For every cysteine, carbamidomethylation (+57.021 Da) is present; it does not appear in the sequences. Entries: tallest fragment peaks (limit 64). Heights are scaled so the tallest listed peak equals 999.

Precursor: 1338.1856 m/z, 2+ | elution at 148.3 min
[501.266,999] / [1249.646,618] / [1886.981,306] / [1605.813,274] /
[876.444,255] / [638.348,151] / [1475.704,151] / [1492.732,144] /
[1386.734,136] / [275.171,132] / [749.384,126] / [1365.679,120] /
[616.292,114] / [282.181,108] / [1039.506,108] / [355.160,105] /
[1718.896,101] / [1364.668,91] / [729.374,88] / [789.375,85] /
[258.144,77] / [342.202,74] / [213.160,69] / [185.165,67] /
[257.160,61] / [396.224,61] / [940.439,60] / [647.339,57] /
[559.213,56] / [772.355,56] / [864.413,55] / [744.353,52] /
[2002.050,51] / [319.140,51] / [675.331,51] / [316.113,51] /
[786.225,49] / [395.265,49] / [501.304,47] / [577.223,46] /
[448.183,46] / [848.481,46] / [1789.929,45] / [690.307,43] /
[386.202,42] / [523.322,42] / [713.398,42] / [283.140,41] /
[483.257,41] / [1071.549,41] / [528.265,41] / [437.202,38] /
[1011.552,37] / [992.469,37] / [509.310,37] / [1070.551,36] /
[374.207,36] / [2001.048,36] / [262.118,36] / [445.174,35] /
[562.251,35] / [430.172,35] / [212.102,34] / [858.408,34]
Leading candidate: LVEEGFNPALIQDPLYFLDPEQK
Certainty: almost certain
PTMs: none
Elemental formula: C125H187N27O38
Calculated mass: 2674.3530 Da
Matched intensity: 85%
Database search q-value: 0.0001
Assignments:
  185.165 a(2)
  212.102 int NP
  213.160 b(2)
  257.160 y(2)-H2O
  258.144 y(2)-NH3
  262.118 int FN
  275.171 y(2)
  282.181 int PAL
  283.140 int NPA
  316.113 int EEG
  319.140 int GFN
  342.202 b(3)
  355.160 int PEQ
  374.207 int PLY
  386.202 y(3)-H2O
  395.265 int PALI
  396.224 int NPAL
  448.183 int EGFN
  483.257 y(4)-H2O
  501.266 y(4)
  523.322 int PALIQ
  528.265 b(5)
  616.292 y(5)
  638.348 int PALIQD
  647.339 a(6)
  675.331 b(6)
  729.374 y(6)
  749.384 int PLYFLD
  772.355 b(7)-NH3
  789.375 b(7)
  876.444 y(7)
  940.439 b(9)-NH3
  1039.506 y(8)
  1070.551 b(10)
  1071.549 b(10) 13C
  1249.646 y(10)
  1364.668 y(11)
  1365.679 y(11) 13C
  1475.704 y(12)-NH3
  1492.732 y(12)
  1605.813 y(13)
  1718.896 y(14)
  1789.929 y(15)
  1886.981 y(16)

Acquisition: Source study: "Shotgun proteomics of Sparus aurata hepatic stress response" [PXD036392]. The sample was obtained from Sparus aurata. Sample details: material: liver; trial: net handling; time: 45 days. The sample was digested using trypsin. Mass spectrometer used: Q Exactive.